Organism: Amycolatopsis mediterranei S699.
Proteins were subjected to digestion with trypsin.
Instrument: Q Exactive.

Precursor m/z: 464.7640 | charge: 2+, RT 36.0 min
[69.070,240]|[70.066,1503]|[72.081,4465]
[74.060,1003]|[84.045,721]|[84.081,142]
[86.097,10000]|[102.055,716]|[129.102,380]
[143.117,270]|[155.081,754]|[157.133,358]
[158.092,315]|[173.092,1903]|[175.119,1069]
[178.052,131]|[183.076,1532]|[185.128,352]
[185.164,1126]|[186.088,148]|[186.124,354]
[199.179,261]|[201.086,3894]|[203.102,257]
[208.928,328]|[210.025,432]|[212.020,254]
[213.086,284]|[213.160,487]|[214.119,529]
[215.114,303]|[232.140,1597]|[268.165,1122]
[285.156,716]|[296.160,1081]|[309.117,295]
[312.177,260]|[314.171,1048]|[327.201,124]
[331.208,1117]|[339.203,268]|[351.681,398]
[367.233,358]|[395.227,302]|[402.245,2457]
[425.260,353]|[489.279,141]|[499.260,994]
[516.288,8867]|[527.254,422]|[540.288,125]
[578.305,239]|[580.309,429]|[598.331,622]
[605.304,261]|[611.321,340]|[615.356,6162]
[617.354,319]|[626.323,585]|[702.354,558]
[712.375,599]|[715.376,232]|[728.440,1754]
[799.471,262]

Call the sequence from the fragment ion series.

Given a precursor m/z of 464.7640 and a charge of 2+, the neutral mass equals 927.513 Da.

y ions in order from the C-terminus, measured from water plus a proton (19.018):
y1 175.119: +156.101 = R
y2 232.140: +57.021 = G
y3 331.208: +99.068 = V
y4 402.245: +71.037 = A
y5 516.288: +114.043 = N
y6 615.356: +99.068 = V
y7 728.440: +113.084 = L/I
y8 799.471: +71.031 = A
Subtract the last y ion from the whole peptide (MH+): 129.05 = E

Beginning at a proton (1.007), read the b ions from the N-terminus:
b2 201.086: +200.079 = maybe A + E; order not shown
b3 314.171: +113.085 = L/I

The sequence assigned to this spectrum is EAIVNAVGR, and its computed mass is 927.514 Da. The mass differences alone cannot distinguish L from I.

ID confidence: 99%
Annotated peaks: immonium V at 72.081, immonium E-H2O at 84.045, immonium L/I at 86.097, a1 at 102.055, internal-AI-CO at 157.133, y1-NH3 at 158.092, a2 at 173.092, y1 at 175.119, b2-H2O at 183.076, internal-AI at 185.128, internal-IV-CO at 185.164, internal-NA at 186.088, internal-VN-CO at 186.124, b2 at 201.086, internal-IV at 213.160, internal-VN at 214.119, y2-NH3 at 215.114, y2 at 232.140, internal-VNA at 285.156, b3-H2O at 296.160, b3 at 314.171, internal-IVN at 327.201, y3 at 331.208, b4-H2O at 395.227, y4 at 402.245, y5-NH3 at 499.260, y5 at 516.288, b6-H2O at 580.309, y6 at 615.356, y7 at 728.440, y8 at 799.471